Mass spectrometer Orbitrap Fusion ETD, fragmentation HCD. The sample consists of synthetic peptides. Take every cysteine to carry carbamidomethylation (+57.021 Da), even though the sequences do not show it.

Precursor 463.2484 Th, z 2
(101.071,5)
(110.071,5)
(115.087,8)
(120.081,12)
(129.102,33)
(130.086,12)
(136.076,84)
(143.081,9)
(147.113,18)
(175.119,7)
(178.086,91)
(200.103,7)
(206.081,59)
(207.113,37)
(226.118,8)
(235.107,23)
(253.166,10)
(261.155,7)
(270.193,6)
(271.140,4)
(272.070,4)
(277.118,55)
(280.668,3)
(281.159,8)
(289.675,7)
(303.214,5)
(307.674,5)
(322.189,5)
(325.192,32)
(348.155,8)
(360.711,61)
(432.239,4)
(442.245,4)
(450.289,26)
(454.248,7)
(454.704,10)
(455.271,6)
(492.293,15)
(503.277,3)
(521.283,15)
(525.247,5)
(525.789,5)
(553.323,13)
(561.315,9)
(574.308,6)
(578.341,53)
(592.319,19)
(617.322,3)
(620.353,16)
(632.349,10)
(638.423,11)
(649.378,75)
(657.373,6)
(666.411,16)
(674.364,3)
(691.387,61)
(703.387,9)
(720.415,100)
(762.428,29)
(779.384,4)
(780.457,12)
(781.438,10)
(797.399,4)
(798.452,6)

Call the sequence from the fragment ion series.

Precursor m/z 463.2484 at 2+ works out to 924.482 Da neutral mass.

y ions: C-terminus first, starting mass water plus a proton (19.018):
y1 147.113: +128.095 = K
y2 303.214: +156.101 = R
y4 578.341: +275.127 = a gap consistent with F + Q, or K + M(+15.99)
y5 649.378: +71.037 = A
y6 720.415: +71.037 = A
Intact peptide (MH+) less the final y ion: 205.07 = Y with the terminal +42.01

b series (read from the N-terminus; start 1.007, a proton):
b1 206.081: +205.074 = Y with the terminal +42.01
b2 277.118: +71.037 = A
b3 348.155: +71.037 = A
b 779.384: +431.229 = an open gap
Gap from the last b ion to MH+ - H2O: 128.09 = K

From these steps alone: (+42.01)-YAA[gap 275.127]RK.

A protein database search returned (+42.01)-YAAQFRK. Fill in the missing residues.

The gap of 275.127 is QF, calculated 275.127.
Total: 924.482 Da calculated, 924.482 Da from the precursor.

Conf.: strong, 85%
Fragment annotation: 101.071 -> Imm-Q, 115.087 -> int AA-CO, 120.081 -> Imm-F, 129.102 -> y1-H2O, 130.086 -> y1-NH3, 136.076 -> Imm-Y, 143.081 -> int AA, 147.113 -> y1, 178.086 -> a1, 200.103 -> int AQ, 206.081 -> b1, 271.140 -> int AAQ, 277.118 -> b2, 281.159 -> y4-NH3 2+, 289.675 -> y4 2+, 303.214 -> y2, 325.192 -> y5 2+, 348.155 -> b3, 360.711 -> y6 2+, 432.239 -> int QFR, 454.248 -> p-H2O 2+, 561.315 -> y4-NH3, 578.341 -> y4, 632.349 -> y5-NH3, 649.378 -> y5, 703.387 -> y6-NH3, 720.415 -> y6, 779.384 -> b6